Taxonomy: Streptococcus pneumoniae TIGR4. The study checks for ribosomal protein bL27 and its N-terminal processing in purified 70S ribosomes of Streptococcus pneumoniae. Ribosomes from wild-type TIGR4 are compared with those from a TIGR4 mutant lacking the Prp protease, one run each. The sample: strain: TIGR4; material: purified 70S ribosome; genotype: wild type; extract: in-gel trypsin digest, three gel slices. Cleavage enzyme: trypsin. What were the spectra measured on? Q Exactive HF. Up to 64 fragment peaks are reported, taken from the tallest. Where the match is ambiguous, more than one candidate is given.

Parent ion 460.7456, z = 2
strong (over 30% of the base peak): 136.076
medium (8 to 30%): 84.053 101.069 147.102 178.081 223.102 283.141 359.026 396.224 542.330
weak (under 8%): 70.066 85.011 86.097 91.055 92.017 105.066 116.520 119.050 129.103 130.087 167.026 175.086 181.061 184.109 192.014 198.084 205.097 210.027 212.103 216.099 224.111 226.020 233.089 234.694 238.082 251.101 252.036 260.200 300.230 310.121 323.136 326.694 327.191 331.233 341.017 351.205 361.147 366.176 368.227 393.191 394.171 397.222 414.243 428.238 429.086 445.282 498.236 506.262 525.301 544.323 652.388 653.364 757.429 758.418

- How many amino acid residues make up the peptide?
  The peptide has 8 residues.

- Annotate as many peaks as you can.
  - y2, 260.200
- y3, 331.233
- y4, 445.282
- y5, 542.330
- y7, 757.429
- b2, 251.101
- y1-H2O, 129.103
- y1-NH3, 130.087
- y5-NH3, 525.301
- y6-NH3, 653.364
- y6-NH3(2+), 327.191
- b2-H2O, 233.089
- b3-H2O, 361.147
- internal-PN-CO, 184.109
- internal-PN, 212.103
- internal-SQ, 216.099
- internal-PNA, 283.141
- internal-PNAI, 396.224
- immonium P, 70.066
- immonium L/I, 86.097
- immonium Y, 136.076

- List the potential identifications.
  YSQPNAIK
Probability correct: 0.99
Alternative assignments: n/a

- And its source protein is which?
  Sugar ABC transporter, sugar-binding protein (rafE, A0A0H2URJ7), residues 216 to 223.

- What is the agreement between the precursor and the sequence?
  The computed m/z is 460.7454; the error is therefore +0.3 ppm.

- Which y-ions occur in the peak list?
  y2, y3, y4, y5 and y7.

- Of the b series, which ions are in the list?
  b2.